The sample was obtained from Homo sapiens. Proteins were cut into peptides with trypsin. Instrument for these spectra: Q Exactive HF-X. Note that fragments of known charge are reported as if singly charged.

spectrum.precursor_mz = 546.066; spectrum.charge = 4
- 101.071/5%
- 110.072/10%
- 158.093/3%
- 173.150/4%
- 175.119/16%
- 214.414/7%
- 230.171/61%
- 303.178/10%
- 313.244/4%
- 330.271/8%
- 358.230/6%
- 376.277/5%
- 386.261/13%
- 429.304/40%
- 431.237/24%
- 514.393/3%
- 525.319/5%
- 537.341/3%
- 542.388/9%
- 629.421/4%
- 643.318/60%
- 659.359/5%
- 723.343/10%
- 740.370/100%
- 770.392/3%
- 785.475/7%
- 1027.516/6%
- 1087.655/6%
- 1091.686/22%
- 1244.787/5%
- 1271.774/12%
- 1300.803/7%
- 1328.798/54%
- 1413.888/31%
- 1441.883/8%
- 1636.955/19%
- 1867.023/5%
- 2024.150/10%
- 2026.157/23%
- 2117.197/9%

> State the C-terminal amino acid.
R, arginine.

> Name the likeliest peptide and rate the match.
AK[TMT6plex]IQDK[TMT6plex]EGIPPDQQR - confident

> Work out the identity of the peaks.
- 175.119: y1
- 303.178: y2
- 431.237: y3
- 643.318: y5
- 740.370: y6
- 429.304: b2
- 542.388: b3
- 785.475: b5
- 1271.774: b7
- 1328.798: b8
- 1441.883: b9
- 158.093: y1-NH3
- 723.343: y6-NH3
- 514.393: a3
- 1300.803: a8
- 1413.888: a9
- 659.359: DK[TMT6plex]EG internal
- 101.071: Imm-Q
- 230.171: cleaved tag

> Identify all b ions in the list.
b2, b3, b5, b7, b8 and b9.

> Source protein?
Ubiquitin-ribosomal protein eL40 fusion protein (UBA52, P62987), residues 28 to 42; it is shared, with other genes numbering 3.

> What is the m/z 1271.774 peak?
The m/z 1271.774 peak is b7, meaning the first 7 residues (AKIQDKE), charge 1+.